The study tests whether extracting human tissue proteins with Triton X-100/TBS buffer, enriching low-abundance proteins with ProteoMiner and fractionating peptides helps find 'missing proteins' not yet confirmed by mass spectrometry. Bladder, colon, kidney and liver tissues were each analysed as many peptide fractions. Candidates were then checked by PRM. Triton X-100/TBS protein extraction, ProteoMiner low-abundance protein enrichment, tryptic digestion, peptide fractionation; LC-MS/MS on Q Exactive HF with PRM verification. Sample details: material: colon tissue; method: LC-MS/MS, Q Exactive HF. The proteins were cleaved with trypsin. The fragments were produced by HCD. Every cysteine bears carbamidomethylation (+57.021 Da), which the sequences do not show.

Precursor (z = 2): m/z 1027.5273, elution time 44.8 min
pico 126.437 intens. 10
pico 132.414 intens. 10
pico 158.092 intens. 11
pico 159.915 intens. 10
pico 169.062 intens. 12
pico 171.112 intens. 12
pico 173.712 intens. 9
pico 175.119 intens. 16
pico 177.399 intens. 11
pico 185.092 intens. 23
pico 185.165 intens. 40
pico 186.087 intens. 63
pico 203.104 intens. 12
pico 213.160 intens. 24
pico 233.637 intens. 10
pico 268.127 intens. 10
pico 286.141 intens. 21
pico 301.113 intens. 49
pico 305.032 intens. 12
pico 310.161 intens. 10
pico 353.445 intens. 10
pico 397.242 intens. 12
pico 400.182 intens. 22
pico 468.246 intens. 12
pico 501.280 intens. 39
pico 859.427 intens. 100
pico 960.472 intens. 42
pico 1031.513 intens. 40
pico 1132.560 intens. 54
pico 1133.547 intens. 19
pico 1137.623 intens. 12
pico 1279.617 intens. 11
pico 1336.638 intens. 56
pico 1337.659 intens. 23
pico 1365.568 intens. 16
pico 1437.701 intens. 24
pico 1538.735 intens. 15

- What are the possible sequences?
  VLTTTTTGFTATPSSSPGTAR
Confidence in the match: near certain, 99%

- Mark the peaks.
  859.43 [y9+], 1336.64 [y14+], 1132.56 [y12+], 960.47 [y10+], 185.17 [a2+], 1031.51 [y11+], 501.28 [y5+], 213.16 [b2+], 1437.70 [y15+], 185.09 [int PS], 286.14 [int TPS], 175.12 [y1+], 1538.74 [y16+], 203.10 [int TT], 397.24 [b4-H2O+], 1279.62 [y13+], 158.09 [y1-NH3+], 268.13 [int TPS-H2O]

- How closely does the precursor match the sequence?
  The calculated m/z equals 1027.5237; accordingly, the error equals +3.5 ppm.

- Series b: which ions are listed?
  b2.

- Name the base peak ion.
  It is y9+ at m/z 859.427: the last 9 residues (PSSSPGTAR), charge 1+.

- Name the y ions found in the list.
  y1, y5, y9, y10, y11, y12, y13, y14, y15 and y16.